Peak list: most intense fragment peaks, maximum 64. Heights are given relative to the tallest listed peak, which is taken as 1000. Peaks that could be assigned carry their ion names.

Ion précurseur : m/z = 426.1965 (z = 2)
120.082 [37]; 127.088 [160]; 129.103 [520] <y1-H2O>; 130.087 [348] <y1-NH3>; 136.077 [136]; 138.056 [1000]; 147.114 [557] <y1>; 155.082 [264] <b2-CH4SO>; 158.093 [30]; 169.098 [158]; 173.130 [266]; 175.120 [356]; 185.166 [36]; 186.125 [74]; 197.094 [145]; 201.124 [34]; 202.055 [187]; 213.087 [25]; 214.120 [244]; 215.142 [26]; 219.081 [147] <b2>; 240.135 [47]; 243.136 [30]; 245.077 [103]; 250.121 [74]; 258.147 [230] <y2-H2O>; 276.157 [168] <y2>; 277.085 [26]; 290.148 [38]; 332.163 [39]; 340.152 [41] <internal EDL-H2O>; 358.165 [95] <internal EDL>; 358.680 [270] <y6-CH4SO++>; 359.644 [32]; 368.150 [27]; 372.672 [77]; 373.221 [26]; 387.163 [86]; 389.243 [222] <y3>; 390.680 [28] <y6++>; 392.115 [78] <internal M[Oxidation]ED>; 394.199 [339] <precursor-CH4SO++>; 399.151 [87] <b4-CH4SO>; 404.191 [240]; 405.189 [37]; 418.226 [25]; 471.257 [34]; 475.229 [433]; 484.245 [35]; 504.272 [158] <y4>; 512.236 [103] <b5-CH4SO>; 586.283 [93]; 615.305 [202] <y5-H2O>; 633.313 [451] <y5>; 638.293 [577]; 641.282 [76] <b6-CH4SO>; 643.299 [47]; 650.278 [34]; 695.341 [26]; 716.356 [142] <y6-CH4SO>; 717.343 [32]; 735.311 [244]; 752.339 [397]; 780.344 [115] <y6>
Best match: AM[Oxidation]EDLEK
Confidence: firm
Chemical formula: C34H58N8O15S
Theoretical neutral mass: 850.3742 Da
Mass error: +4.9 ppm
Explained intensity: 45%
Bonds covered: 6 of 6
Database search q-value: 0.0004
Observed mass: 850.378 Da
Residues whose order the peaks leave open: none

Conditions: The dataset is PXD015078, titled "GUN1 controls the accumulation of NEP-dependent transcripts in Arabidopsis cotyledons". The sample originates from Arabidopsis thaliana. Sample details: strain: Col-0; genotype: wild type; material: seedlings (cotyledons); treatment: lincomycin; time: 6 days after sowing; extract: soluble protein fraction. The digesting enzyme was trypsin. The peptides were measured on Q Exactive.